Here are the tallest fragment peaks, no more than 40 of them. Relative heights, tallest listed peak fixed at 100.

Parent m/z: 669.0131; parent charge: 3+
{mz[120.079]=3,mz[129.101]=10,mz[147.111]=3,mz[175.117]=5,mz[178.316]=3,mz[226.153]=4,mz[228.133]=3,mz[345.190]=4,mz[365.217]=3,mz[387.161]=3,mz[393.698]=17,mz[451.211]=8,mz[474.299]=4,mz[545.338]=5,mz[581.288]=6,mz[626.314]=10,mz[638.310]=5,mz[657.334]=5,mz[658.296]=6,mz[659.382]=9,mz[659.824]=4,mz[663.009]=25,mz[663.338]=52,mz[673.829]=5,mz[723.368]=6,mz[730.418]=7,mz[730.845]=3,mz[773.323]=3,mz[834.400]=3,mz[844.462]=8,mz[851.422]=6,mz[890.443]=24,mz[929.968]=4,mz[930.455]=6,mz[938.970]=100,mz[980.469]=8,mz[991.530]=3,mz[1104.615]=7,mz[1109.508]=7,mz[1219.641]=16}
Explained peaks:
- Imm-F, 120.079
- y1+, 175.117
- b2+, 226.153
- int(RDD), 387.161
- b7++, 393.698
- b8++, 451.211
- y4+, 474.299
- y5+, 545.338
- b10++, 581.288
- y17+++, 626.314
- b11++, 638.310
- int(PGMTRD), 658.296
- y6+, 659.382
- precursor-H2O+++, 663.009
- precursor-NH3+++, 663.338
- b12++, 673.829
- y7+, 730.418
- b13++, 730.845
- y8+, 844.462
- y16++, 890.443
- y17-H2O++, 929.968
- y17-NH3++, 930.455
- y17++, 938.970
- y9+, 991.530
- y10+, 1104.615
- y11+, 1219.641
First choice: KPGMTRDDLFNANASIVR
Match confidence: 99%
Next best: none in contention
PTMs: none; Chemical formula: C85H141N27O27S; Calculated mass: 2004.0211 Da; Explained intensity: 83%; Bond coverage: 11 of 17; Precursor neutral mass: 2004.017 Da

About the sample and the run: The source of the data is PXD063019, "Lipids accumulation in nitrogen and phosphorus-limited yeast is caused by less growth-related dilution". Organisms in this study: Yarrowia lipolytica and Rhodotorula toruloides. Experimental condition: strain: IFO0880; material: cells; method: label-free data-dependent acquisition, Orbitrap Fusion Lumos. Proteolysis: trypsin. The spectra were recorded with HCD fragmentation.